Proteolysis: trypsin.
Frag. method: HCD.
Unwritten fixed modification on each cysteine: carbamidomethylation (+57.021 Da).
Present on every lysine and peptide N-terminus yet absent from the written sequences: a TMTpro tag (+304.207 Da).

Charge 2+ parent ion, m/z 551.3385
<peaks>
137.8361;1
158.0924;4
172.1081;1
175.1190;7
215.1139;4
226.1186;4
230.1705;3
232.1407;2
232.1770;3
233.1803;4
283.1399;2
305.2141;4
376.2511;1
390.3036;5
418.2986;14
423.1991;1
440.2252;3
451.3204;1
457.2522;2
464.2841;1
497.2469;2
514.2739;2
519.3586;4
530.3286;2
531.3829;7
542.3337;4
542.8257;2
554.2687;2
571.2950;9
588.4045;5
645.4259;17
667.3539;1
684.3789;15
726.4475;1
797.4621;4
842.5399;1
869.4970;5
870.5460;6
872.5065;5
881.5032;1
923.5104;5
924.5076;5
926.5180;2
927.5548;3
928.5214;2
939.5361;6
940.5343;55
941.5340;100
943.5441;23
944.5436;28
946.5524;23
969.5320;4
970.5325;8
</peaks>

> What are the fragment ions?
- y1-NH3, 158.0924
- y1, 175.1190
- y2-NH3, 215.1139
- y2, 232.1407
- int. GPQ, 283.1399
- whole tag, 305.2141
- a1, 390.3036
- b1, 418.2986
- y4-NH3, 440.2252
- y4, 457.2522
- y5-NH3, 497.2469
- y5, 514.2739
- b2, 531.3829
- precursor-H2O(2+), 542.3337
- precursor-NH3(2+), 542.8257
- y6-NH3, 554.2687
- y6, 571.2950
- b3, 588.4045
- b4, 645.4259
- y7-NH3, 667.3539
- y7, 684.3789
- b7, 927.5548

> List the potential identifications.
LLGGPQGR
Certainty: 99%
Other contenders: n/a

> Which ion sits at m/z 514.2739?
m/z 514.2739 corresponds to y5, i.e. the last 5 residues (GPQGR), charge 1+.